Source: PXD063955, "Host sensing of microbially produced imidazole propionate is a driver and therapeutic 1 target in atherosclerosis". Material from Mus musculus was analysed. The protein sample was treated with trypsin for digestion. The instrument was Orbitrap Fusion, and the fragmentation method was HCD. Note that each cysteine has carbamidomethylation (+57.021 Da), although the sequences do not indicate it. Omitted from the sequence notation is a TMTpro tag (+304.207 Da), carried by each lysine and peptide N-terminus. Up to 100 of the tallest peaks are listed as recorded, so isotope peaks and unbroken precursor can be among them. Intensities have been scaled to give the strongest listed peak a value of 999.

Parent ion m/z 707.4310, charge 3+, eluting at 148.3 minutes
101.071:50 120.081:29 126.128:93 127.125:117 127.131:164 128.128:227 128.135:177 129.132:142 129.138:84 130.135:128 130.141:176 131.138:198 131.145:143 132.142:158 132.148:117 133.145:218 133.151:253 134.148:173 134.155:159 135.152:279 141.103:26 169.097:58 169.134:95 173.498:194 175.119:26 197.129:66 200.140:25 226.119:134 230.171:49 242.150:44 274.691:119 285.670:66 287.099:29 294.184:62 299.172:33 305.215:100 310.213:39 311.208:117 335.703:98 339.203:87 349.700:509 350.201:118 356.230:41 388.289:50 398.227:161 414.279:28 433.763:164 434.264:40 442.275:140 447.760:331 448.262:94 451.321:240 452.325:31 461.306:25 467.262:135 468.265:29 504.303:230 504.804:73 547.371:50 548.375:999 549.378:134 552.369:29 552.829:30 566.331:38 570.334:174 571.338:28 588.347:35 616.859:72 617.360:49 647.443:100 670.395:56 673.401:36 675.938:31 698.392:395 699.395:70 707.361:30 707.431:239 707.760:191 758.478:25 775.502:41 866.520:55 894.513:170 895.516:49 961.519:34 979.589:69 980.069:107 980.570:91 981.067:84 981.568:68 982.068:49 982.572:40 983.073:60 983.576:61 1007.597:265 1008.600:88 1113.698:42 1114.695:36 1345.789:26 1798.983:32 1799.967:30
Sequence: HQQPVLPAGLQVPK
Confidence: confident, 99%
Elemental formula: C85[13C]14H164N22[15N]4O24 | Theoretical neutral mass: 2119.2763 Da | Precursor error: -2.4 ppm | Bond coverage: 13 of 13 | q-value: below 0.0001 | Species: Mus musculus | Neutral mass: 2119.271 Da
Identified fragments:
101.071  Q immonium
126.128  reporter ion
127.125  reporter ion
127.131  reporter ion
128.128  reporter ion
128.135  reporter ion
129.132  reporter ion
129.138  reporter ion
130.135  reporter ion
130.141  reporter ion
131.138  reporter ion
131.145  reporter ion
132.142  reporter ion
132.148  reporter ion
133.145  reporter ion
133.151  reporter ion
134.148  reporter ion
134.155  reporter ion
135.152  reporter ion
141.103  internal PA-CO
169.097  internal PA
169.134  internal PV-CO
197.129  internal PV
226.119  internal QP
242.150  internal LQ
274.691  y2^2
285.670  b2^2
299.172  internal GLQ
305.215  intact tag
310.213  internal PVL
339.203  internal LPAG
349.700  b3^2
350.201  b3^2+i
398.227  b4^2
414.279  a1
442.275  b1
447.760  b5^2
448.262  b5^2+i
451.321  y1
452.325  y1+i
467.262  internal PAGLQ
468.265  internal PAGLQ+i
504.303  b6^2
504.804  b6^2+i
548.375  y2
549.378  y2+i
552.829  b7^2
566.331  internal PAGLQV
570.334  b2
571.338  b2+i
588.347  b8^2
616.859  b9^2
617.360  b9^2+i
647.443  y3
670.395  a3
673.401  b10^2
698.392  b3
699.395  b3+i
707.431  parent^3
707.760  parent^3+i
758.478  y4-NH3
775.502  y4
866.520  a5
894.513  b5
895.516  b5+i
1007.597  b6
1008.600  b6+i
1113.698  y8
1114.695  y8+i
1345.789  b10